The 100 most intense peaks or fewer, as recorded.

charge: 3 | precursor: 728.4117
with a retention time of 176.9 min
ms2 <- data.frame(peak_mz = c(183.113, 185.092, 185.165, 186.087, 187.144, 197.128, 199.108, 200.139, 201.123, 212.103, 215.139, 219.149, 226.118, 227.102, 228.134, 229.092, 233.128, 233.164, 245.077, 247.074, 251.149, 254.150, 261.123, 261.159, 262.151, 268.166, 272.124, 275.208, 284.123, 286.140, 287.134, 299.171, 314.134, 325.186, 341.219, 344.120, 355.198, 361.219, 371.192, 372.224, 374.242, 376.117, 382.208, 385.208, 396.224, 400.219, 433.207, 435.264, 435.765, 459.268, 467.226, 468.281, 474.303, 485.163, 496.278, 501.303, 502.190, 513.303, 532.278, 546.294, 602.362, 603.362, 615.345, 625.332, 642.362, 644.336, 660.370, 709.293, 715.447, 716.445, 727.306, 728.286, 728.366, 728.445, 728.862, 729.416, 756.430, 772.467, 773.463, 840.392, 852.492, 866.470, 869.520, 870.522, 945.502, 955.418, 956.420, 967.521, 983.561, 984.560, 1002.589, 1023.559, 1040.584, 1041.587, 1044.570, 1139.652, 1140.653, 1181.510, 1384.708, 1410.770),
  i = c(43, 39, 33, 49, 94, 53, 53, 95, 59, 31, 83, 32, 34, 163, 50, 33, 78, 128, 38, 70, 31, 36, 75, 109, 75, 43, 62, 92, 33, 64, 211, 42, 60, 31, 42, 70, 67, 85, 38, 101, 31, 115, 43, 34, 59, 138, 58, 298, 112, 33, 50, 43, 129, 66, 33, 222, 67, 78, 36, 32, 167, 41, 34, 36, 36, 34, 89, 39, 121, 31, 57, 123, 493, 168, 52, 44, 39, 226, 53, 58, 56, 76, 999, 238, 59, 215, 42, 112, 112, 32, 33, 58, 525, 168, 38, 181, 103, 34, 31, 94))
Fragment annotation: 186.087: internal AN; 200.139: internal NI-CO; 212.103: internal NP; 228.134: internal NI; 233.164: internal LF-CO; 261.159: internal LF; 262.151: y2; 268.166: internal PGL; 272.124: internal GDV; 286.140: internal IGD; 287.134: b3; 299.171: internal ANI; 341.219: internal NIL; 361.219: y3; 371.192: internal GDVV; 372.224: a4; 374.242: internal ILF; 382.208: b4-H2O; 385.208: internal IGDV; 396.224: internal PGLQ; 400.219: b4; 433.207: internal FIGD; 435.264: y8^2+; 435.765: y8^2+ iso1; 474.303: y4; 496.278: b5-NH3; 513.303: b5; 602.362: y5; 603.362: y5 iso1; 642.362: b6-H2O; 660.370: b6; 715.447: y6; 716.445: y6 iso1; 756.430: b7-NH3; 772.467: y7; 852.492: y8-NH3; 869.520: y8; 870.522: y8 iso1; 945.502: b9; 983.561: y9; 984.560: y9 iso1; 1023.559: y10-NH3; 1040.584: y10; 1041.587: y10 iso1; 1044.570: b10; 1139.652: y11; 1140.653: y11 iso1; 1410.770: y14
Best hit: TANILFIGDVVGNPGLQIVSR
P(correct): 0.99
Modifications: none | Formula: C98H163N27O29 | Precursor error: +1.0 ppm | Bonds covered: 16 of 20 | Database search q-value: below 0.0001 | Protein's organism: Chlorobaculum tepidum | Measured neutral mass: 2182.213 Da

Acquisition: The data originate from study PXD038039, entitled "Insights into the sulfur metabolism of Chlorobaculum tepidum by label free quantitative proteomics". Sample species: Chlorobaculum tepidum TLS. The sample: material: whole cell lysate; time: 40 hours post incubation. Digestion: trypsin. Precursor fragmentation: HCD.